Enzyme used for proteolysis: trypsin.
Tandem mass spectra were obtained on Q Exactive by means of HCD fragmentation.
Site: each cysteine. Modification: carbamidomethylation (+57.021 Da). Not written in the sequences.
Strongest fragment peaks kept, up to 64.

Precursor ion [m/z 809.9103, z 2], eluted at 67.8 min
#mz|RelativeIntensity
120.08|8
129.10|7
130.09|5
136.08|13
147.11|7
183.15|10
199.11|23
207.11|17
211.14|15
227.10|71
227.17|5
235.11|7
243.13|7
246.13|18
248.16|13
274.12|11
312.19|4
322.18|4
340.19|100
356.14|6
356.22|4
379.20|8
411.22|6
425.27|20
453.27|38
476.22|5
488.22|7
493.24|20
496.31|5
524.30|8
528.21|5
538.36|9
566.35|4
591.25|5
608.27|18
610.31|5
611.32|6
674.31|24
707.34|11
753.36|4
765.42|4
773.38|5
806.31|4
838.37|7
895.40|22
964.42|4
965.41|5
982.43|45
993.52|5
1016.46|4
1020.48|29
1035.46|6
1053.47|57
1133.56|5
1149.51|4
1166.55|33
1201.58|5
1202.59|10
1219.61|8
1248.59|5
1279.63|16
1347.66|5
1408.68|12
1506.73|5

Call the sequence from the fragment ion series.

Precursor at m/z 809.9103 and 2+, hence neutral mass 1617.806 Da.

y series, reading in from the C-terminus, initial value water plus a proton (19.018):
y1 147.11: +128.09 = K
y2 248.16: +101.05 = T
y3 379.20: +131.04 = M
y4 493.24: +114.04 = N
y5 608.27: +115.03 = D
y6 707.34: +99.07 = V
y7 838.37: +131.03 = M
y8 895.40: +57.03 = G
y9 982.43: +87.03 = S
y10 1053.47: +71.04 = A
y11 1166.55: +113.08 = L/I
y12 1279.63: +113.08 = L/I
y13 1408.68: +129.05 = E
Final y -> MH+: 210.13 = a gap that fits L/I + P (order open)

b ions: N-terminus first, starting mass one proton (1.007):
b2 211.14: +210.13 = a gap that fits L/I + P (order open)
b3 340.19: +129.05 = E
b4 453.27: +113.08 = L/I
b5 566.35: +113.08 = L/I

Sequence with mass gaps: {210.13}ELLASGMVDNMTK. Leu and Ile weigh the same, so both are written L.

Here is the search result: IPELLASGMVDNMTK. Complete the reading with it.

- IP: calculated 210.137, observed 210.13
Calculated mass 1617.811 Da; observed 1617.806 Da.

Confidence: almost certain, 99%
Ions assigned: 340.19 b3 | 227.10 internal PE | 1053.47 y10 | 982.43 y9 | 453.27 b4 | 1166.55 y11 | 199.11 internal PE-CO | 895.40 y8 | 425.27 a4 | 493.24 y4 | 608.27 y5 | 1279.63 y12 | 211.14 b2 | 248.16 y2 | 1408.68 y13 | 707.34 y6 | 183.15 a2 | 538.36 a5 | 524.30 internal PELLA | 379.20 y3 | 838.37 y7 | 129.10 y1-H2O | 147.11 y1 | 243.13 internal EL | 1035.46 y10-H2O | 476.22 y4-NH3 | 130.09 y1-NH3 | 965.41 y9-NH3 | 227.17 internal LL | 591.25 y5-NH3 | 753.36 y14 2+ | 566.35 b5 | 312.19 a3 | 322.18 b3-H2O | 964.42 y9-H2O | 356.22 internal ELL